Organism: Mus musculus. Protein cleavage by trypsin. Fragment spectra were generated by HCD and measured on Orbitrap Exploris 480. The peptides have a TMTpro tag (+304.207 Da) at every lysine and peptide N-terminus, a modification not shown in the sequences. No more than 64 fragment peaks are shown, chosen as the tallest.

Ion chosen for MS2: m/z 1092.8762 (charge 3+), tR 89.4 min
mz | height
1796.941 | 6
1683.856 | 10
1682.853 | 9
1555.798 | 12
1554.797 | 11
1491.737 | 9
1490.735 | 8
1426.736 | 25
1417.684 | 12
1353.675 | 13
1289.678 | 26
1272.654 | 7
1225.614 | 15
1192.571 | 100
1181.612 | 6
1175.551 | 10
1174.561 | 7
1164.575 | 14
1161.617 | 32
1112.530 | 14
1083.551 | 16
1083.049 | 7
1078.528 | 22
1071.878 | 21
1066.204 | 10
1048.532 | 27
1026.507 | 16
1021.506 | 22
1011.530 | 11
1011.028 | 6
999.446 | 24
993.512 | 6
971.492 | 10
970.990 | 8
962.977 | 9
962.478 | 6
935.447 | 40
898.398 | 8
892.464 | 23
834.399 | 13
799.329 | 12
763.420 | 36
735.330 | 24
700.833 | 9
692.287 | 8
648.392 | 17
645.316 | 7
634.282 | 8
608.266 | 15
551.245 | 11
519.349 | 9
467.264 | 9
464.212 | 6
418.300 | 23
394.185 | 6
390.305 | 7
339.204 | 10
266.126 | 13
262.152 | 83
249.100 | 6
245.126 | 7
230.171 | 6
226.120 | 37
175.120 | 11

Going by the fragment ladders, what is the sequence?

Charge 3+ and m/z 1092.8762 put the neutral mass of the precursor at 3275.607 Da.

Take water plus a proton (19.018) as the start and read the y series from the C-terminus:
y1 175.120: +156.102 = R
y2 262.152: +87.032 = S
y4 464.212: +202.060 = maybe A + M, or C + V, or D + S; order not shown
y5 551.245: +87.033 = S
y7 799.329: +248.084 = maybe M(+15.99) + T; order not shown
y8 898.398: +99.069 = V
y9 999.446: +101.048 = T
y10 1112.530: +113.084 = L/I
y11 1225.614: +113.084 = L/I
y12 1353.675: +128.061 = Q
y13 1490.735: +137.060 = H
Step from the last y ion to MH+: 1785.88 = a gap that this step does not resolve

b-ion series, N-terminus onward, starting at 1.007 (a proton):
b1 418.300: +417.293 = L/I with the terminal +304.21
b2 519.349: +101.049 = T
b3 648.392: +129.043 = E
b4 763.420: +115.028 = D
b5 892.464: +129.044 = E
b6 1021.506: +129.042 = E
b7 1078.528: +57.022 = G
b8 1192.571: +114.043 = N
b10 1417.684: +225.113 = maybe P + Q; order not shown

Joining the ladders at b 1417.684 and y 1490.735: 369.20 = a gap that this step does not resolve

These steps get as far as LTEDEEGN[225.113][369.20]HQLLTV[248.084]S[202.060]SR, leaving the gaps open. I and L are not distinguished.

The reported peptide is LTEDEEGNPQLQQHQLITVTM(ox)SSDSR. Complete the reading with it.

PQ accounts for the 225.113 gap (calc. 225.111).
LQQ accounts for the 369.20 gap (calc. 369.201).
TM(ox) accounts for the 248.084 gap (calc. 248.083).
SD accounts for the 202.060 gap (calc. 202.059).
Calculated mass 3275.590 Da; observed 3275.607 Da.

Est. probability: 0.99
Ion assignments:
* 1192.571 = b8
* 262.152 = y2
* 935.447 = y9-CH4SO
* 226.120 = PQ internal
* 763.420 = b4
* 1161.617 = y11-CH4SO
* 1048.532 = y10-CH4SO
* 1289.678 = y12-CH4SO
* 1426.736 = y13-CH4SO
* 999.446 = y9
* 735.330 = y7-CH4SO
* 892.464 = b5
* 418.300 = b1
* 1078.528 = b7
* 1021.506 = b6
* 648.392 = b3
* 1026.507 = b15++
* 1083.551 = b16++ isotope
* 1225.614 = y11
* 1164.575 = a8
* 1112.530 = y10
* 266.126 = QH internal
* 1353.675 = y12
* 834.399 = y8-CH4SO
* 799.329 = y7
* 1417.684 = b10
* 1555.798 = y14-CH4SO isotope
* 1554.797 = y14-CH4SO
* 175.120 = y1
* 551.245 = y5
* 1175.551 = b8-NH3
* 1683.856 = y15-CH4SO isotope
* 339.204 = PQL internal
* 467.264 = PQLQ internal
* 519.349 = b2
* 1491.737 = y13 isotope
* 962.977 = b14++ isotope
* 1682.853 = y15-CH4SO
* 1490.735 = y13
* 634.282 = y6-CH4SO
* 898.398 = y8
* 1174.561 = b8-H2O
* 390.305 = a1
* 1083.049 = b16++
* 245.126 = y2-NH3
* 962.478 = b14++
* 394.185 = QQH internal
* 464.212 = y4
* 1181.612 = b18-NH3++
* 993.512 = a6